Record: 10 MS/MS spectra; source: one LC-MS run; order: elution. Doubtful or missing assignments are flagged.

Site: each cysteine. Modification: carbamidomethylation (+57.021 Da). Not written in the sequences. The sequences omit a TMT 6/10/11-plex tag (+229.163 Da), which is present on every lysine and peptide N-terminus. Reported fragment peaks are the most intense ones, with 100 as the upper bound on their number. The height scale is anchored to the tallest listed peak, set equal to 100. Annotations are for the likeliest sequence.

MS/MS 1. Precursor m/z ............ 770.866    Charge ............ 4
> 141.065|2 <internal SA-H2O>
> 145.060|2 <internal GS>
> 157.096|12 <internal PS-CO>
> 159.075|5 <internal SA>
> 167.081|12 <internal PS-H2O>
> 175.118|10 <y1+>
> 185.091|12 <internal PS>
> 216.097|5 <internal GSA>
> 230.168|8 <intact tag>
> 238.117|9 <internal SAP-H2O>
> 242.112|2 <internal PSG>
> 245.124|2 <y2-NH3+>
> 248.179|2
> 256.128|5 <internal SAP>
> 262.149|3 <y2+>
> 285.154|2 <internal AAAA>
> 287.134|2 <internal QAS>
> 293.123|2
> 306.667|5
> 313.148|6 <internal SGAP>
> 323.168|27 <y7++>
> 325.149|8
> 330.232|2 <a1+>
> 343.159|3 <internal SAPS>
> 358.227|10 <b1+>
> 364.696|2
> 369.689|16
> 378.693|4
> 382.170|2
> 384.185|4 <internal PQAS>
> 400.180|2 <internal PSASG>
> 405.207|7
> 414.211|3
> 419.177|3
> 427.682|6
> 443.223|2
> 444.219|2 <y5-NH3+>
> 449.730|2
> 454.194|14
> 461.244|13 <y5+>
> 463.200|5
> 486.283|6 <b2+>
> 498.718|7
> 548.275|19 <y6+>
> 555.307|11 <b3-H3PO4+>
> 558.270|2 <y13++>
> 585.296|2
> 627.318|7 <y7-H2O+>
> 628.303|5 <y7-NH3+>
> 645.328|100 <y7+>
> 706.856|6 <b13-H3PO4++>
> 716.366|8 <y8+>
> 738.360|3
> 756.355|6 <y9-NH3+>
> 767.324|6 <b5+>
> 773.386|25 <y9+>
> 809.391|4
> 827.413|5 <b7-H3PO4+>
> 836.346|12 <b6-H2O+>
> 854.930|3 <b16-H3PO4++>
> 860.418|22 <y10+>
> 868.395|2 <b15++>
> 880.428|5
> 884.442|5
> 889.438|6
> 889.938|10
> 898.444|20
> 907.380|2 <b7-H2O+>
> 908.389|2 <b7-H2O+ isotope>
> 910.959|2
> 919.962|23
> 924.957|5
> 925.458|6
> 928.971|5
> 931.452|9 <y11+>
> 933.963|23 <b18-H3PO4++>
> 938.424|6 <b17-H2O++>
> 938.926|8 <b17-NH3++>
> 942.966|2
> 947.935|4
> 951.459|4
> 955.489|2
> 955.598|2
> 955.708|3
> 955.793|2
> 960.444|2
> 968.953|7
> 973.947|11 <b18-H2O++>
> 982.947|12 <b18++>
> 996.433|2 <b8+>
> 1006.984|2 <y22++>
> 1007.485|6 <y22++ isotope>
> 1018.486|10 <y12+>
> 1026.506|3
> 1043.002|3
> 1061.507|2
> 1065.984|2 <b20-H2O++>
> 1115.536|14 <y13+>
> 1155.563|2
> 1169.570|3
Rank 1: QQS(+79.97)GGSAAAATDRPQASAPSASGAPSGAASR isolated at M+1
Conf.: confident, 99%
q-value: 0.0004

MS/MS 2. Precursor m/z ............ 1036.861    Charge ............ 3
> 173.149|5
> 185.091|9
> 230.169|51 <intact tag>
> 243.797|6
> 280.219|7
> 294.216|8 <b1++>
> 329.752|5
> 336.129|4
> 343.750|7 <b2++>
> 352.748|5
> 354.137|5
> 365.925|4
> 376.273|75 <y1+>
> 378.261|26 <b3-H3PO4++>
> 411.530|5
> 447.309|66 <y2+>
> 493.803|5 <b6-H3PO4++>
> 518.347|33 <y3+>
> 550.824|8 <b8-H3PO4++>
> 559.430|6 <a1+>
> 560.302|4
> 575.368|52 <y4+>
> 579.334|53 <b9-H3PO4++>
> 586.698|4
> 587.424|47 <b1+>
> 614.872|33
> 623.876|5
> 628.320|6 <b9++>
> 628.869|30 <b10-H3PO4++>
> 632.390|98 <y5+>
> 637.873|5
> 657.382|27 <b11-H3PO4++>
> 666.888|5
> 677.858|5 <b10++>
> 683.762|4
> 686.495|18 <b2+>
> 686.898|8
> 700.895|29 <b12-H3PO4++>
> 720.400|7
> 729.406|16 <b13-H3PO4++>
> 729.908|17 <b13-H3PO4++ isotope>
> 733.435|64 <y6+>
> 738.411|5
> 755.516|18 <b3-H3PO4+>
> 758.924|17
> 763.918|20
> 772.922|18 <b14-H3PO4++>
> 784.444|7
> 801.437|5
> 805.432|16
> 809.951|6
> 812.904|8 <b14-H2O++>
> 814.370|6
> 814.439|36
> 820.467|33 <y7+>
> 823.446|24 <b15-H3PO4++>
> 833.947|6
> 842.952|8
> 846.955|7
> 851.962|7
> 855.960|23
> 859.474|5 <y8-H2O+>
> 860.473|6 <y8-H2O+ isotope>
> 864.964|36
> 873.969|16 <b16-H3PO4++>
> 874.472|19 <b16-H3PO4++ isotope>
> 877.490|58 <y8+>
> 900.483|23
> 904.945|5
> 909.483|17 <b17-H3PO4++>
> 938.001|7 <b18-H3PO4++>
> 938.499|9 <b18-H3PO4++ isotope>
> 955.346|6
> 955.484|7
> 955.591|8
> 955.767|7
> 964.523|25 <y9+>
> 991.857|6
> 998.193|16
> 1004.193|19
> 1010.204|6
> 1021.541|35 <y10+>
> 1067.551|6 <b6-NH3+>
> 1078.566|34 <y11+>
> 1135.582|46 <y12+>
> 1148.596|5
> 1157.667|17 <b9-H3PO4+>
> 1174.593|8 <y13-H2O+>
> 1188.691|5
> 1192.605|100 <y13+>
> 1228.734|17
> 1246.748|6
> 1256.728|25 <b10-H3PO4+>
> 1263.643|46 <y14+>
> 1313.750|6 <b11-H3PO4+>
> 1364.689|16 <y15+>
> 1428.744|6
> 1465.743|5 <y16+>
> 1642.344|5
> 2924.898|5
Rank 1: KVS(+79.97)SSGGGGVGSGSTTAGGGGSGSTGGAAK isolated at M+1
Conf.: fairly confident, 85%
Other contenders: KVSS(+79.97)SGGGGVGSGSTTAGGGGSGSTGGAAK isolated at M+1, doubtful, 5%; KVSSS(+79.97)GGGGVGSGSTTAGGGGSGSTGGAAK isolated at M+1, doubtful, 5%
Positional isomers that this scan does not fully resolve.
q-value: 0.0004

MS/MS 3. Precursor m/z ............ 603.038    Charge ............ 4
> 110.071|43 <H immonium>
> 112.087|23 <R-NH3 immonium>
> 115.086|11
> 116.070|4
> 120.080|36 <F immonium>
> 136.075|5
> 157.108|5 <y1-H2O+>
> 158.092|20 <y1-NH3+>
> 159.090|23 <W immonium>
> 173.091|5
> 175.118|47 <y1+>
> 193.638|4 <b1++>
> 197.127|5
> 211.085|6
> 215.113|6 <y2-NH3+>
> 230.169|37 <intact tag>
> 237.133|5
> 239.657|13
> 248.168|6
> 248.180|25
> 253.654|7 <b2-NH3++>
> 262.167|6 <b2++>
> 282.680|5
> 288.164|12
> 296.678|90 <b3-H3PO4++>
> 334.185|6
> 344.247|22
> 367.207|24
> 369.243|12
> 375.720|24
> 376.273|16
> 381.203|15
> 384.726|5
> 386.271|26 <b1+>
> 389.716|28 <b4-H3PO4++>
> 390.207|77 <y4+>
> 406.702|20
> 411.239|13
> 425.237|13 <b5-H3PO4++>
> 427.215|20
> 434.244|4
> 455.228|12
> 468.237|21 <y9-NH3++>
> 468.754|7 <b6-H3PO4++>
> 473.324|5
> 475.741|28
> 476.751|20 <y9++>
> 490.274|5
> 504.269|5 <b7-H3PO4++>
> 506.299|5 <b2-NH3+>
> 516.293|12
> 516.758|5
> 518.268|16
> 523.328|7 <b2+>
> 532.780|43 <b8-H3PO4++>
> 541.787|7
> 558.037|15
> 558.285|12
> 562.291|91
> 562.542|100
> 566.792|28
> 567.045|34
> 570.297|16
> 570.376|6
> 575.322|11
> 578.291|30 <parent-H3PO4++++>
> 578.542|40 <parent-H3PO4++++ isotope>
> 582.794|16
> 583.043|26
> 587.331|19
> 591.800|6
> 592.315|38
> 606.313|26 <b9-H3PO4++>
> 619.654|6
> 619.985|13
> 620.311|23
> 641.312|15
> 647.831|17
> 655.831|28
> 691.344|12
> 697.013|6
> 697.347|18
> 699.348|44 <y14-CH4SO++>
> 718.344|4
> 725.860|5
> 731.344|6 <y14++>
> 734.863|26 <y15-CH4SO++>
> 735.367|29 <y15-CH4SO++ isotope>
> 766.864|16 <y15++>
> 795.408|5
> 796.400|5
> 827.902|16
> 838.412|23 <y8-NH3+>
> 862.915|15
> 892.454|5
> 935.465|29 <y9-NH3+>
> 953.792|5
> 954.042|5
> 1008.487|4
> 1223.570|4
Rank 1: RHS(+79.97)WASAGFM(+15.99)PPRPDSAGR isolated at M+1
Conf.: confident, 99%
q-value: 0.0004

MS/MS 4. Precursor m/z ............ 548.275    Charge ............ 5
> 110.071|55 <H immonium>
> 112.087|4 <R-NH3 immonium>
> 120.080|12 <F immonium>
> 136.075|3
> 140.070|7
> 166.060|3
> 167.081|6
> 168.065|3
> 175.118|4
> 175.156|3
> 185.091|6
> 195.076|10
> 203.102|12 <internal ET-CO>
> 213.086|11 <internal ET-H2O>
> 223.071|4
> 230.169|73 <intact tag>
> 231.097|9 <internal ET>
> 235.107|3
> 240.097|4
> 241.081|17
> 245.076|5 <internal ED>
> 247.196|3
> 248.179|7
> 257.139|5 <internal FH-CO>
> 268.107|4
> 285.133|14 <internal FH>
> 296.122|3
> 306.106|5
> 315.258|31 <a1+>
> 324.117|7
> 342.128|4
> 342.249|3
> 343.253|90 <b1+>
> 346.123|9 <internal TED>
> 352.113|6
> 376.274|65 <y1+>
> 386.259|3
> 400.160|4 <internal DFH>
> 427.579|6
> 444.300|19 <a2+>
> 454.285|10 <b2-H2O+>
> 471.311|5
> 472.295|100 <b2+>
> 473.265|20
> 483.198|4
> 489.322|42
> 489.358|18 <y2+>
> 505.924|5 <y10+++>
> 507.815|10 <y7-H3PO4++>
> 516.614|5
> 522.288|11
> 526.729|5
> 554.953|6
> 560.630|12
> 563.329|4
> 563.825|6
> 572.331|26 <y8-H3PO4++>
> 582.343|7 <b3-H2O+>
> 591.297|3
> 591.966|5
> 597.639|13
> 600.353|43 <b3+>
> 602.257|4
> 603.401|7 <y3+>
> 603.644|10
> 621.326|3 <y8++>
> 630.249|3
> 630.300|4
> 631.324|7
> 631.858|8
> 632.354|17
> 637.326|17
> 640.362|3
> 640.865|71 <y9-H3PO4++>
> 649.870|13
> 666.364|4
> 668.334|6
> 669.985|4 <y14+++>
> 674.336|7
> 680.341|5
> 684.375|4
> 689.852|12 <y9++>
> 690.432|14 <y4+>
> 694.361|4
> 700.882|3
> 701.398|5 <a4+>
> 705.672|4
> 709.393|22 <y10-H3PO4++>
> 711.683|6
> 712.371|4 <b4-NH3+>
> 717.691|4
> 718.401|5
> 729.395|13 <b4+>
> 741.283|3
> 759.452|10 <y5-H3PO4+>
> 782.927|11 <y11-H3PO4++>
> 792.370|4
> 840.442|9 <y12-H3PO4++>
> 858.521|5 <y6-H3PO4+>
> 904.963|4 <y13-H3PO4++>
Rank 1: LEQETEDFHHERVS(+79.97)SNLK isolated at M+1
Conf.: fairly confident, 95%
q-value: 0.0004

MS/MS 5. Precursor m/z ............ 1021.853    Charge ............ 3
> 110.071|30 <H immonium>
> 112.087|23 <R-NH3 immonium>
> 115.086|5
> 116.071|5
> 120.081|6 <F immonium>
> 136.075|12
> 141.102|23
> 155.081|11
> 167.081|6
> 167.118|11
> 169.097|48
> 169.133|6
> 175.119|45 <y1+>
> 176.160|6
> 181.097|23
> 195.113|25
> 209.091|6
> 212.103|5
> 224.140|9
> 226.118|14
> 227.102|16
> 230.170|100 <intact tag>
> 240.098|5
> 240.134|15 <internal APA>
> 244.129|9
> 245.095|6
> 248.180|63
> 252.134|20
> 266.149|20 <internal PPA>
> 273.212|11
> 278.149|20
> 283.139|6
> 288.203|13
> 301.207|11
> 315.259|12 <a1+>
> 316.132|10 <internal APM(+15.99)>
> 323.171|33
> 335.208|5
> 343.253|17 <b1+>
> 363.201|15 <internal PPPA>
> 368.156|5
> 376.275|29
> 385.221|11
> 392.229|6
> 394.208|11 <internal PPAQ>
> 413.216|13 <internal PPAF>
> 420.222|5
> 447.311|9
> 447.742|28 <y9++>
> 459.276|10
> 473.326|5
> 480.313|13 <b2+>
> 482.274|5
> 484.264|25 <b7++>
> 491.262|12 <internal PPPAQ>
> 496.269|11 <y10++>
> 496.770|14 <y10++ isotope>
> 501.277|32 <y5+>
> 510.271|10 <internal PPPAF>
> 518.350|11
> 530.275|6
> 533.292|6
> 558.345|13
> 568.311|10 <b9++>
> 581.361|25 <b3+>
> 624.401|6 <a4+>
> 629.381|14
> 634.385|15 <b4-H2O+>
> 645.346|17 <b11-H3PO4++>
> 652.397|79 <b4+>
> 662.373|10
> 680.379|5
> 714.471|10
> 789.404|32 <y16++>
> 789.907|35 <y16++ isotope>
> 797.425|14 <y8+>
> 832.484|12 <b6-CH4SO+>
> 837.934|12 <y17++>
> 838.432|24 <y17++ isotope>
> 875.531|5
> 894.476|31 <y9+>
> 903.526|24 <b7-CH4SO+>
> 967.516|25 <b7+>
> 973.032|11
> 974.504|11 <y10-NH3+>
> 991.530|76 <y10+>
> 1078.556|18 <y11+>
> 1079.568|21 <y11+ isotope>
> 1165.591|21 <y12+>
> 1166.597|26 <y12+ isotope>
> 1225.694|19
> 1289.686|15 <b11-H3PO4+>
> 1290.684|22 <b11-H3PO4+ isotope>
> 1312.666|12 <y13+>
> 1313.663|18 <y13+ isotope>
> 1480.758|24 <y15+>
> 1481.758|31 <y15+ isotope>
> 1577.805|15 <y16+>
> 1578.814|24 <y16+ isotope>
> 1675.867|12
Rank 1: LHTAPM(+15.99)APAAT(+79.97)PPPAFSSPPPAQPSAAR isolated at M+2
Conf.: fairly confident, 90%
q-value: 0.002

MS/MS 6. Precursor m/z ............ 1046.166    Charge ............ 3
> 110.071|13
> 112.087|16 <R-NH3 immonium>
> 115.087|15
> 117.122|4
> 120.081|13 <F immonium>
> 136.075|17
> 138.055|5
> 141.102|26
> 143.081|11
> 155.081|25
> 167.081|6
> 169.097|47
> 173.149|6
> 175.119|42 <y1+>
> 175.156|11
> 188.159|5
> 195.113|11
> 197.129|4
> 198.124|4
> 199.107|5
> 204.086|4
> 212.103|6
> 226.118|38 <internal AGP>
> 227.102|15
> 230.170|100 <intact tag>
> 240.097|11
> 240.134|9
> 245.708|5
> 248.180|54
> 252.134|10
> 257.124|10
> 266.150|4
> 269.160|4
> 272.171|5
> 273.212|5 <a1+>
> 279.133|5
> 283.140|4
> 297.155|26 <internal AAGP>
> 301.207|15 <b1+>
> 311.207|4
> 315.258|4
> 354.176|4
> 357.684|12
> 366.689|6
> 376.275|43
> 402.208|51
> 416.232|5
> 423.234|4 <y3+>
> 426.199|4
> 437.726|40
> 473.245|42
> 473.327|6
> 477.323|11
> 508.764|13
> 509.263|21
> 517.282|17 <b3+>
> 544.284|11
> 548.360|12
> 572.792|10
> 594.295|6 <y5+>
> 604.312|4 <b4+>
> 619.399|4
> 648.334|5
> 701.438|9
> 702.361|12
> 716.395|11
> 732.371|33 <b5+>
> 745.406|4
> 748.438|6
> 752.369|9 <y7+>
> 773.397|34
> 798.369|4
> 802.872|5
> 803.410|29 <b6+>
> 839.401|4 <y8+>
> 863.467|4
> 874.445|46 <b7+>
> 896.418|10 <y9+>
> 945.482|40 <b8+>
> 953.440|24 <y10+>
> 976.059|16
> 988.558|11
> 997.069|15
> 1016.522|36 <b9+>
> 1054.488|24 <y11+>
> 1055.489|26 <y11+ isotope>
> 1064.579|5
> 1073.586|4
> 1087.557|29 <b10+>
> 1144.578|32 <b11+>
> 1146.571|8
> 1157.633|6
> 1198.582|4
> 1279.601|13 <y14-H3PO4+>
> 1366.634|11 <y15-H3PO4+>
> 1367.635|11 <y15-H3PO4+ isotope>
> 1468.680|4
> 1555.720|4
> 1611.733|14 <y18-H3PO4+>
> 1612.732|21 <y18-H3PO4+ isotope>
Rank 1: ASESQAAAAAGPALGSTSGS(+79.97)VTGGSGTGNFTR isolated at M+2
Conf.: leaning, 80%
Other contenders: ASESQAAAAAGPALGSTS(+79.97)GSVTGGSGTGNFTR isolated at M+2, doubtful, 10%
Positional isomers that this scan does not fully resolve.

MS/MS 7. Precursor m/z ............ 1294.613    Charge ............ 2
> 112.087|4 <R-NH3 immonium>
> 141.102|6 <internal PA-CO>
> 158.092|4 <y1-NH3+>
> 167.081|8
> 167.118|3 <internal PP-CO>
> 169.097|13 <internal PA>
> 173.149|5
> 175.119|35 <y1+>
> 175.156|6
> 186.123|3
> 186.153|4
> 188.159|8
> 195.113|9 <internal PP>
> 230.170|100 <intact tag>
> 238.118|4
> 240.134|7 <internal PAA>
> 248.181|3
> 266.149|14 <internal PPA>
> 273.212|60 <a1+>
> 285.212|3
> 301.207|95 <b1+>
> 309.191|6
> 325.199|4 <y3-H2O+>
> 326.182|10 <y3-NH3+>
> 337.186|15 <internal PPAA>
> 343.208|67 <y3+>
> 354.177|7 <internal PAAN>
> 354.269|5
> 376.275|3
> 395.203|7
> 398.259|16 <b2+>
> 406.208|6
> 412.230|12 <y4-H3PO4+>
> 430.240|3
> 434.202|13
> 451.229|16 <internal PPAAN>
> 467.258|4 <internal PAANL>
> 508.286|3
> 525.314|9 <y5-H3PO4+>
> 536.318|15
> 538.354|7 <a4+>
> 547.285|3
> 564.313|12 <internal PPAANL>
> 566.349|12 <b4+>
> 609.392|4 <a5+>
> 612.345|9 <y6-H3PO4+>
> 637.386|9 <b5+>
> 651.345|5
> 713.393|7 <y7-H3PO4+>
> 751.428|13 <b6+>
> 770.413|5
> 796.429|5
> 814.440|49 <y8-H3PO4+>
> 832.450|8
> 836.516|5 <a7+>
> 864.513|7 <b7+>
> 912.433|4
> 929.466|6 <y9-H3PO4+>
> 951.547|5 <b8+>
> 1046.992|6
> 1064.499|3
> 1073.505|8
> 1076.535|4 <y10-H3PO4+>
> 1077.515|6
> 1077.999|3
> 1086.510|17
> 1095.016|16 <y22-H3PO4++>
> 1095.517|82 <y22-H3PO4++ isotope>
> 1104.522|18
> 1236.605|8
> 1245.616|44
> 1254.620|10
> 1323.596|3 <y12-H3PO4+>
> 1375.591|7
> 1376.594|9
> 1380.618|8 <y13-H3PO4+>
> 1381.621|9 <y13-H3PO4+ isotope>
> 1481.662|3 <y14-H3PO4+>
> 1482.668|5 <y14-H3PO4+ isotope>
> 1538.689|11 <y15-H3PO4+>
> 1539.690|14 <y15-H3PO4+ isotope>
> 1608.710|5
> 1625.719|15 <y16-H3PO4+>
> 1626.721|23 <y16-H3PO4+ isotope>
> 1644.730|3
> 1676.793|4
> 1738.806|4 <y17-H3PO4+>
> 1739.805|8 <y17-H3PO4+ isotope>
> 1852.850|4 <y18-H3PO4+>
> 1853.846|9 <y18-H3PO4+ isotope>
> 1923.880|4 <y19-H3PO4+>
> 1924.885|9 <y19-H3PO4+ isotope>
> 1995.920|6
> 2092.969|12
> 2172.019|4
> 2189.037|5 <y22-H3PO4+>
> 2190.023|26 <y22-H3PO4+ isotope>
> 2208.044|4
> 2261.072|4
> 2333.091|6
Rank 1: APPAANLSGTGSCFDTTSLS(+79.97)PAR isolated at M+1
Conf.: confident, 98%

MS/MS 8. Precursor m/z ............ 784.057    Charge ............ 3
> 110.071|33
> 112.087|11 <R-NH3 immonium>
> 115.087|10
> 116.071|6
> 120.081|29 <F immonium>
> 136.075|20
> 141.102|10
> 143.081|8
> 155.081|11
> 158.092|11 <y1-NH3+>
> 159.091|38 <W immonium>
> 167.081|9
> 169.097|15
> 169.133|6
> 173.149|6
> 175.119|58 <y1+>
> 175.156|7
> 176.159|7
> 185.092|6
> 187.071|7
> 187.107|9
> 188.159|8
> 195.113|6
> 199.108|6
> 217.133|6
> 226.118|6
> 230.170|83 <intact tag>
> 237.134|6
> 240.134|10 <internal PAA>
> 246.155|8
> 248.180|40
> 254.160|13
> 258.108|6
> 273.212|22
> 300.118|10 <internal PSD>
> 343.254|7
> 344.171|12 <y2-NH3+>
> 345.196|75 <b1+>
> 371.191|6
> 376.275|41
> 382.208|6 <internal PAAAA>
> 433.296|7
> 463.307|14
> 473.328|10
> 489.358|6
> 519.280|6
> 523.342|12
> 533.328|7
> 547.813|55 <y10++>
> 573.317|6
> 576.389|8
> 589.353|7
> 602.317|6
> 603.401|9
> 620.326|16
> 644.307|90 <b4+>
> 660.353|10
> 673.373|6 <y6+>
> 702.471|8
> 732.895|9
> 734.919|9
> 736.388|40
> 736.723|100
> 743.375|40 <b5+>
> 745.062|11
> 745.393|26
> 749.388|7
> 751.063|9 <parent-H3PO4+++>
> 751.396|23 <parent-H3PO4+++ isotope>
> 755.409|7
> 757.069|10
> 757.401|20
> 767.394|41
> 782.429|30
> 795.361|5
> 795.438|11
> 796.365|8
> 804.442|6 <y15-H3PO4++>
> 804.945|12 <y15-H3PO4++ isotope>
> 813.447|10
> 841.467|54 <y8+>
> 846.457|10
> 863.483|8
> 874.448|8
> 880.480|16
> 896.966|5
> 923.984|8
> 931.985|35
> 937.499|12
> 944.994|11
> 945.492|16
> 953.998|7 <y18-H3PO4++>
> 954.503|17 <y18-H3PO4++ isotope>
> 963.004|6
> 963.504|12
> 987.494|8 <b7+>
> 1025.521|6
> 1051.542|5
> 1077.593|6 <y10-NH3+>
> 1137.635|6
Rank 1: DPSDVPFTS(+79.97)PRPAAAAVWR isolated at M+1
Conf.: fairly confident, 85%
Other contenders: other, doubtful, 15%

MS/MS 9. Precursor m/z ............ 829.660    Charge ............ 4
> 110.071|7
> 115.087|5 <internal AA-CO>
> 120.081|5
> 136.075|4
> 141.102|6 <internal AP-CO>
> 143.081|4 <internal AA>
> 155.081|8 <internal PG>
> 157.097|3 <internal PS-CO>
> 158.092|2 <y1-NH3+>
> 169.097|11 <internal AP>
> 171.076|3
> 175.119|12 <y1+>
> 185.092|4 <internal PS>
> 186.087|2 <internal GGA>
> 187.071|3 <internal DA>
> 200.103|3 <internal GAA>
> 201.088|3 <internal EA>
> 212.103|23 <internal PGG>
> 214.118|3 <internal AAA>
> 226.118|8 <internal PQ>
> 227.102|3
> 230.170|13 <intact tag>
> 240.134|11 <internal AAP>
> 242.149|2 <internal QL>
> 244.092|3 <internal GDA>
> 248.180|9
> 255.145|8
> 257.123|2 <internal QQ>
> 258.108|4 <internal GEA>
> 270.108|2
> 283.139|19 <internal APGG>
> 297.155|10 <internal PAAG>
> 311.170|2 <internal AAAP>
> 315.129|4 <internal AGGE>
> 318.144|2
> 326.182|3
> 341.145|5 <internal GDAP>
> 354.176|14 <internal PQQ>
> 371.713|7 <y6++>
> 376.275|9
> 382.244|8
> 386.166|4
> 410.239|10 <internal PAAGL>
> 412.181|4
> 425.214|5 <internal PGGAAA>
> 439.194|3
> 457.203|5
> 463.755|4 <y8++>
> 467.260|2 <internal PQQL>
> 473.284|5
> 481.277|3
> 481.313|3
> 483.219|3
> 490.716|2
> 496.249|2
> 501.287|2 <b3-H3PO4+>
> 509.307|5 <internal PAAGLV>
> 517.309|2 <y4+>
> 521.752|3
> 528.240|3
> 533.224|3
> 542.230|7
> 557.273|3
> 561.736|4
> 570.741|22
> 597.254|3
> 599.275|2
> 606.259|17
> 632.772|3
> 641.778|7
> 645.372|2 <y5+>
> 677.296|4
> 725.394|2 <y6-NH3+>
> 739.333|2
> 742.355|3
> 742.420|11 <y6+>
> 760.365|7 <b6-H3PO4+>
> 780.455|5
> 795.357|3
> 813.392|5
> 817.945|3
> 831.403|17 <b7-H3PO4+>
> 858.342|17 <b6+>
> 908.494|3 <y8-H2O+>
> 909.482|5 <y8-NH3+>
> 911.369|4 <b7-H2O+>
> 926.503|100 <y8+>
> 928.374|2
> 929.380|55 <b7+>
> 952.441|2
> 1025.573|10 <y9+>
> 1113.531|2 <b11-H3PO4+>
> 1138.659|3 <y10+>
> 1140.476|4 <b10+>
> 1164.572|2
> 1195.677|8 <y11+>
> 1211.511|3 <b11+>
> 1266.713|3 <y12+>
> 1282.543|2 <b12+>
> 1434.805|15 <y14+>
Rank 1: TS(+79.97)TSGDAPGGAAAAGGEAAAPAAGLVPSPQQLTR isolated at M+1
Conf.: tentative, 40%
Other contenders: TSTS(+79.97)GDAPGGAAAAGGEAAAPAAGLVPSPQQLTR isolated at M+1, doubtful, 25%; TST(+79.97)SGDAPGGAAAAGGEAAAPAAGLVPSPQQLTR isolated at M+1, doubtful, 20%; other, doubtful, 15%
Positional isomers that this scan does not fully resolve.

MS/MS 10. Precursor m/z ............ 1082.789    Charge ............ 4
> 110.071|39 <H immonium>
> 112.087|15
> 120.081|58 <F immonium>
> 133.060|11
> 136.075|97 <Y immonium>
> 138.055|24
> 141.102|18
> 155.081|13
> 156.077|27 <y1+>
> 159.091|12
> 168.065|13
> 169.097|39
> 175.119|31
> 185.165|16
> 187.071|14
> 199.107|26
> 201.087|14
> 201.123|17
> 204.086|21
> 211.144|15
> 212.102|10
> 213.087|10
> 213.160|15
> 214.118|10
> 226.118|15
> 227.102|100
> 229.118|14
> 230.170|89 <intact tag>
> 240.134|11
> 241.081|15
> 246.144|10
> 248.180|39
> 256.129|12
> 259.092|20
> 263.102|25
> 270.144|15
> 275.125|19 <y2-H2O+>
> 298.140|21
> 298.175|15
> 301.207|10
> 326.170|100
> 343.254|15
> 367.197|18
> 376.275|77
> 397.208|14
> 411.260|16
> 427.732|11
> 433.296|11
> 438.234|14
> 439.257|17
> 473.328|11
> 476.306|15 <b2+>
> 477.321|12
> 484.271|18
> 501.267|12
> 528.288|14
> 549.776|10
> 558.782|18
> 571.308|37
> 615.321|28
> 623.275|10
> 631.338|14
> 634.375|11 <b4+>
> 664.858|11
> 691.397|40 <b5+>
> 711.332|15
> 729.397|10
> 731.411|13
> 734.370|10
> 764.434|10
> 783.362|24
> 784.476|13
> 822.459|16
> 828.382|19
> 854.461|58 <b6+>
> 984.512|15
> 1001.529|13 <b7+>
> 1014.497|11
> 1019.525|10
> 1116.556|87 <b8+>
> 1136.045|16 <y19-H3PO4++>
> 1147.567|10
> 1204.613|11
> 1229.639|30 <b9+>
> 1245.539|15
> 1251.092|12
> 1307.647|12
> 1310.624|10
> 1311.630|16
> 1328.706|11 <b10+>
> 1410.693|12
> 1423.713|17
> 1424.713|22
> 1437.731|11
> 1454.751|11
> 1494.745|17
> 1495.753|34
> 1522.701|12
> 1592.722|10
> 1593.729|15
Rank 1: FVGTGYFDLVSTVITQGTSSTNALKGS(+79.97)TEEEQFHH isolated at M+2
Conf.: doubtful, 20%
Other contenders: FVGTGYFDLVSTVITQGTS(+79.97)STNALKGSTEEEQFHH isolated at M+2, doubtful, 15%; FVGTGYFDLVSTVITQGTSS(+79.97)TNALKGSTEEEQFHH isolated at M+2, doubtful, 15%; FVGTGYFDLVSTVITQGTSSTNALKGST(+79.97)EEEQFHH isolated at M+2, doubtful, 10%; other, tentative, 40%
Positional isomers that this scan does not fully resolve.

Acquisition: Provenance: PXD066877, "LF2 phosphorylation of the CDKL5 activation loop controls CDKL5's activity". The sample is from Chlamydomonas reinhardtii. Proteolysis was carried out with trypsin. Peptides were fragmented with HCD.